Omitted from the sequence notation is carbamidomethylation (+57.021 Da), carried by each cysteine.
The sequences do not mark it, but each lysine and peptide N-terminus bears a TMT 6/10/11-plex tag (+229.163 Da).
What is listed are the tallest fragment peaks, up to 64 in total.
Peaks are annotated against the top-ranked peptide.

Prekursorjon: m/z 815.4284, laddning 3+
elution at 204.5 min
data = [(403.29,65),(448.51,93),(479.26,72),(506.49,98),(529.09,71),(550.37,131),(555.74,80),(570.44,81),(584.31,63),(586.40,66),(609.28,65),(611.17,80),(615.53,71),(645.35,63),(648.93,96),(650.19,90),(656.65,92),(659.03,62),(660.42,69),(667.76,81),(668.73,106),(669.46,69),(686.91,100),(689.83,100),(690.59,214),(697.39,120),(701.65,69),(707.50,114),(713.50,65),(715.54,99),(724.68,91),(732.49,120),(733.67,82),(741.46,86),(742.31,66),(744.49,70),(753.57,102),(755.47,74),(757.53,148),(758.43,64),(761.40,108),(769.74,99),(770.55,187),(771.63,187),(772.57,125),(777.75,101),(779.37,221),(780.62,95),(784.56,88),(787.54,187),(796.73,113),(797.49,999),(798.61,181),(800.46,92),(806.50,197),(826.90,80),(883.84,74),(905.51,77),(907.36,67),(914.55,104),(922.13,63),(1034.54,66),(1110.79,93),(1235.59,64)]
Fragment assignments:
770.55: b11^2+
550.37: y4
761.40: b11-H2O^2+
914.55: b6
648.93: b9^2+
1110.79: b8
800.46: b5
667.76: y10^2+
826.90: b12^2+
905.51: y7
669.46: b4-H2O
1034.54: y8
403.29: y3
659.03: y10-H2O^2+
ID: VDNELNPVWNEILEFDLR [highly likely]
Modifications: only the fixed ones
Formula: C108[13C]4H171N26[15N]O34
Theoretical neutral mass: 2443.2586 Da
Backbone bonds with an ion: 9 of 17
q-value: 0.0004
Protein match: Myoferlin (Myof, Q69ZN7)
Location: 38-55
Species: Mus musculus
Residues the ladder does not order: V1-L5, P7-V8, L13-E14, D16-R18

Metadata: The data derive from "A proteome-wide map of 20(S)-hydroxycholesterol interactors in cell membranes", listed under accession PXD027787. organism=Mus musculus. Conditions of this sample: strain: NIH3T3; material: cell lysate; extract: biotinylated 20(S)-hydroxycholesterol probe pulldown; method: TMT10plex labelling, real-time search. Protease for the digest: trypsin. Spectra were acquired by CID fragmentation. Fragment m/z values are accurate only to about 0.5.